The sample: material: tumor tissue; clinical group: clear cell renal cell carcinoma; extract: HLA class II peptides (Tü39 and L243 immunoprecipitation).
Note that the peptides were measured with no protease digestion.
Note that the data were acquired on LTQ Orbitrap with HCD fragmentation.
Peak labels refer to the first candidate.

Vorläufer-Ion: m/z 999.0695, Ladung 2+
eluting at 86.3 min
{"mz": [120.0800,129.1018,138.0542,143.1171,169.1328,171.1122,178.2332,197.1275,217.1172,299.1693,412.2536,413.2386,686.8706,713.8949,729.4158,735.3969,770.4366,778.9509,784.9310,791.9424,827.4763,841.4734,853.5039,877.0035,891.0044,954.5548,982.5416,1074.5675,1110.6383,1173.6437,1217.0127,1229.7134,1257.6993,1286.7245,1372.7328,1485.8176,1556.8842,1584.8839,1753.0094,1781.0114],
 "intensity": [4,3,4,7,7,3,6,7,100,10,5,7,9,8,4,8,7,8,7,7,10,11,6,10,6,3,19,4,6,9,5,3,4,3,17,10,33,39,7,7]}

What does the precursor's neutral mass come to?
Subtract 1.00728 from the m/z and multiply the result by 2: 1996.124 Da.

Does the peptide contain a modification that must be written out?
No modifications to list.

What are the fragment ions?
y(2) 217.12; y(4) 413.24; b(2) 171.11; b(3) 299.17; b(4) 412.25; b(7) 853.50; b(8) 982.54; b(9) 1110.64; b(10) 1257.70; b(11) 1372.73; b(11)(2+) 686.87; b(12) 1485.82; b(13) 1584.88; b(14)(2+) 841.47; b(15) 1781.01; b(15)(2+) 891.00; y(13)-17(2+) 784.93; a(2) 143.12; a(8) 954.55; a(10) 1229.71; a(13) 1556.88; a(15) 1753.01; int(VP-28) 169.13; int(VP) 197.13; Imm-F 120.08

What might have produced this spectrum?
GLQIWRVEKFDLVPVPT
Confidence: almost certain, 99%

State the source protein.
Gelsolin (GSN, P06396), residues 67 to 83.

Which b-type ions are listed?
b2, b3, b4, b7, b8, b9, b10, b11, b12, b13, b14 and b15.

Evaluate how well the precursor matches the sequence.
The error is +4.9 ppm relative to the theoretical m/z of 999.0646.